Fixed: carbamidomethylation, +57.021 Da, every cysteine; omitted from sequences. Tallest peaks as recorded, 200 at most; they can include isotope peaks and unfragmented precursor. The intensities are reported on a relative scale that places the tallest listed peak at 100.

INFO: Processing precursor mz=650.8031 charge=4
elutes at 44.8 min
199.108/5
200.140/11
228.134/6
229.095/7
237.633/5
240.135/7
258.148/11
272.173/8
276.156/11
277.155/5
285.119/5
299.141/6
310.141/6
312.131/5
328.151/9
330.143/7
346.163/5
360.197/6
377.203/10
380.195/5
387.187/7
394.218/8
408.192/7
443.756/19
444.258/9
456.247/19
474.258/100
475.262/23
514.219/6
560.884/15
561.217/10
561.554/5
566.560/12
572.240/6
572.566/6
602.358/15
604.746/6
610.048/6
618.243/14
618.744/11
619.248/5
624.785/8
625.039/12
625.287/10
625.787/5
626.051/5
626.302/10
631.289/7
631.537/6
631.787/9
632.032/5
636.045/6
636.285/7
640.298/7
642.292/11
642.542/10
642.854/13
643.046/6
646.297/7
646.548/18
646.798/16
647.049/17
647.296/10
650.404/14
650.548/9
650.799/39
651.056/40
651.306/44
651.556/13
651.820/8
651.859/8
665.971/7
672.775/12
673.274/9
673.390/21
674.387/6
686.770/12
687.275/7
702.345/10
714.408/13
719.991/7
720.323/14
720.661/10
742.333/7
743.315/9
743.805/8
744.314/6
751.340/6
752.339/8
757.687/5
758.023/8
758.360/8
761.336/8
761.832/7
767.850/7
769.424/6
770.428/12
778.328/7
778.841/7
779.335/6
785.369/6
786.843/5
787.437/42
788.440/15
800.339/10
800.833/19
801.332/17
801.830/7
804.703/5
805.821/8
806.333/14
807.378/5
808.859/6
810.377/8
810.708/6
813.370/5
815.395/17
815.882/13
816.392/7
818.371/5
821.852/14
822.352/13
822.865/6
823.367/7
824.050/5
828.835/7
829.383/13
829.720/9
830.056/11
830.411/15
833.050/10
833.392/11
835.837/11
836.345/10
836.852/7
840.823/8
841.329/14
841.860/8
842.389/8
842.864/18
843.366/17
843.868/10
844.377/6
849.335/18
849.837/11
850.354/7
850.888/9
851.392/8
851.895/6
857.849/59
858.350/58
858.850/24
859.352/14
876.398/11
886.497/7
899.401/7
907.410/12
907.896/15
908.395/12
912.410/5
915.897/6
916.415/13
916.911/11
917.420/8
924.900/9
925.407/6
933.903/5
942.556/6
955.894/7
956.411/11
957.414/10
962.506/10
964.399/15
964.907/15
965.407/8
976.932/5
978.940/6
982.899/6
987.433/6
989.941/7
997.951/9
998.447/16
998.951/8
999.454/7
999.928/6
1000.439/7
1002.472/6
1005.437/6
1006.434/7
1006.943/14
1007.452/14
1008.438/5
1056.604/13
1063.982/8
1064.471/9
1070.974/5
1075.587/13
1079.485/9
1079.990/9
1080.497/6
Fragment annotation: PT internal = 199.108, AK internal = 200.140, LN internal = 228.134, b3 = 229.095, y4++ = 237.633, y2-H2O = 258.148, y2 = 276.156, LY internal = 277.155, PTE-H2O internal = 310.141, b4-H2O = 312.131, PTE internal = 328.151, b4 = 330.143, y3 = 377.203, y7++ = 394.218, y8++ = 443.756, y8++ isotope = 444.258, y4-H2O = 456.247, y4 = 474.258, y4 isotope = 475.262, y5 = 602.358, p-H2O++++ = 646.297, p-NH3++++ = 646.548, p-NH3++++ isotope = 646.798, p-NH3++++ 2nd isotope = 647.049, p-NH3++++ 3rd isotope = 647.296, p++++ = 650.799, p++++ isotope = 651.056, p++++ 2nd isotope = 651.306, p++++ 3rd isotope = 651.556, y6 = 673.390, y6 isotope = 674.387, b12++ = 686.770, b12++ isotope = 687.275, y18+++ = 719.991, y18+++ isotope = 720.323, y18+++ 2nd isotope = 720.661, b13++ = 743.315, b7-H2O = 751.340, b7-NH3 = 752.339, y19+++ = 757.687, y19+++ isotope = 758.023, y19+++ 2nd isotope = 758.360, y7-H2O = 769.424, y7 = 787.437, y7 isotope = 788.440, b14++ = 800.339, y21+++ = 810.377, y21+++ isotope = 810.708, y14++ = 815.395, y22+++ = 829.383, y22+++ isotope = 829.720, y22+++ 2nd isotope = 830.056, y15-NH3++ = 842.389, b15-NH3++ = 849.335, b15-NH3++ isotope = 849.837, y15++ = 850.888, y15++ isotope = 851.392, y15++ 2nd isotope = 851.895, b15++ = 857.849, b15++ isotope = 858.350, b15++ 2nd isotope = 858.850, b15++ 3rd isotope = 859.352, y8 = 886.497, y16-H2O++ = 907.410, y16-NH3++ = 907.896, y16-NH3++ isotope = 908.395, y16++ = 916.415, y16++ isotope = 916.911, y16++ 2nd isotope = 917.420, b17-NH3++ = 955.894, b17++ = 964.399, b17++ isotope = 964.907, b17++ 2nd isotope = 965.407, y17++ = 997.951, y17++ isotope = 998.447, y17++ 2nd isotope = 998.951, y17++ 3rd isotope = 999.454, b18++ = 999.928, b19++ = 1063.982, y18-NH3++ = 1070.974, y18++ = 1079.485, y18++ isotope = 1079.990, y18++ 2nd isotope = 1080.497
Shortlist:
1. NGGTLYYMAPEHLNDVNAKPTEK, carrying a calcium ion in place of two protons (+37.947 Da) at an undetermined site 0.90
Source protein: Receptor-interacting serine/threonine-protein kinase 1 (RIPK1, Q13546); Protein's organism: Homo sapiens

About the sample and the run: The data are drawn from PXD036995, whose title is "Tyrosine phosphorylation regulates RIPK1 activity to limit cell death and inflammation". Material from Homo sapiens was analysed. The digestion used trypsin. The mass spectrometer used was Orbitrap Fusion, with HCD as the fragmentation method.